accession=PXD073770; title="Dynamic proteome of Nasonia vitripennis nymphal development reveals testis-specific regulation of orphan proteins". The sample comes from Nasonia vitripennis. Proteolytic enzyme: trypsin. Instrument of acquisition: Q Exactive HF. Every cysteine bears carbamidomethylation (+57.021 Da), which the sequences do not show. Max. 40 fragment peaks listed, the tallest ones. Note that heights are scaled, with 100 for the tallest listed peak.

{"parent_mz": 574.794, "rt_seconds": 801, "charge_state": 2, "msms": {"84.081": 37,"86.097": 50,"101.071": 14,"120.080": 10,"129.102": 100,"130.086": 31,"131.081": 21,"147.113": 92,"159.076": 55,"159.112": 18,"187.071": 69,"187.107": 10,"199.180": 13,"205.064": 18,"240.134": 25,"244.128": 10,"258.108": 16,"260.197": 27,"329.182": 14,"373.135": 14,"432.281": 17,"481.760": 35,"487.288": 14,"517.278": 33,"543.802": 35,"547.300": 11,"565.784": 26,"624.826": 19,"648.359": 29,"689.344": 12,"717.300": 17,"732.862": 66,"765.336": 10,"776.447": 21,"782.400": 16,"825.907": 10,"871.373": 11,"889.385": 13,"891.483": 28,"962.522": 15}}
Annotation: 147.113 = y1 +K, 260.197 = y2 +I, 432.281 = y4 +AT, 648.359 = y6 +TD, 776.447 = y7 +K, 891.483 = y8 +D, 962.522 = y9 +A, 481.760 = y9++, 517.278 = y10++ +A, 187.071 = b2 +DA, 258.108 = b3 +A, 373.135 = b4 +D, 717.300 = b7 +KTD, 889.385 = b9 +AT, 129.102 = y1-H2O, 130.086 = y1-NH3, 871.373 = b9-H2O, 159.076 = a2, 565.784 = parent-H2O++, 244.128 = int(DK), 84.081 = Imm-K-NH3, 86.097 = Imm-L/I
Peptide matches:
#1 DAADKTDATIK | confident
PTMs: none
Formula: C47H81N13O20
Bond coverage: 8 of 10
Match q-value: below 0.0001
Neutral mass: 1147.573 Da
Order not fixed by the main ion series: T6-D7, A8-T9